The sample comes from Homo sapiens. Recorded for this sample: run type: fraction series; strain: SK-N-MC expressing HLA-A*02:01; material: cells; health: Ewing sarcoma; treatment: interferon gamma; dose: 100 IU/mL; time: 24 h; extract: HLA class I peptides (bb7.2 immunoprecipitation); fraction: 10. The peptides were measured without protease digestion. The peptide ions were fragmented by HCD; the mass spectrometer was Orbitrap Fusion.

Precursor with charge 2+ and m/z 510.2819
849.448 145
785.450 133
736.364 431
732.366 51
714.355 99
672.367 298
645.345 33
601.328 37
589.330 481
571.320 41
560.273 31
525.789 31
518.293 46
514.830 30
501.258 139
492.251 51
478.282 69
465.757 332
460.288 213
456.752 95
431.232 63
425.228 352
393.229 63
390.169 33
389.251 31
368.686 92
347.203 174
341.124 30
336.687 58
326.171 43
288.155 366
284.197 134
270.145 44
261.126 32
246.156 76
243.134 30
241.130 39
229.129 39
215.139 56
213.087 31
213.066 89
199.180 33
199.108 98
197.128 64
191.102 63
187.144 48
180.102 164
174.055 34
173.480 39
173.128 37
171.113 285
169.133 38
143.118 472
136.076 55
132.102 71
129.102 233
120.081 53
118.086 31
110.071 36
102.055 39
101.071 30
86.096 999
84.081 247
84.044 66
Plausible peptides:
1) GLLM[+15.9949]ELTRA, probability 0.99
PTMs: oxidation on M4 | Elemental formula: C43H78N12O14S | Theoretical neutral mass: 1018.5481 Da | Precursor error: +1.1 ppm | Bonds covered: 7 of 8 | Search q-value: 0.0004 | Protein match: Serine/threonine-protein kinase ATR (ATR, Q13535) | Residues: 1395-1403 | Order not shown by the fragments: G1-L2
Ion assignments: y2+ +RA 246.16; y3+ +T 347.20; y4+ +L 460.29; y5+ +E 589.33; y6+ +M[+15.9949] 736.36; y6++ 368.69; y7+ +L 849.45; y7++ 425.23; b2+ +GL 171.11; b3+ +L 284.20; b4+ +M[+15.9949] 431.23; b5+ +E 560.27; b8++ +LTR 465.76; y2-NH3+ 229.13; y5-H2O+ 571.32; y6-CH4SO+ 672.37; y6-CH4SO++ 336.69; y7-CH4SO+ 785.45; y7-CH4SO++ 393.23; b8-H2O++ 456.75; a2+ 143.12; precursor-CH4SO++ 478.28; internal LT-CO 187.14; internal LT-H2O 197.13; internal LT 215.14; internal EL 243.13; internal LM[+15.9949] 261.13; internal LM[+15.9949]E 390.17; E-H2O immonium 84.04; L/I immonium 86.10; E immonium 102.06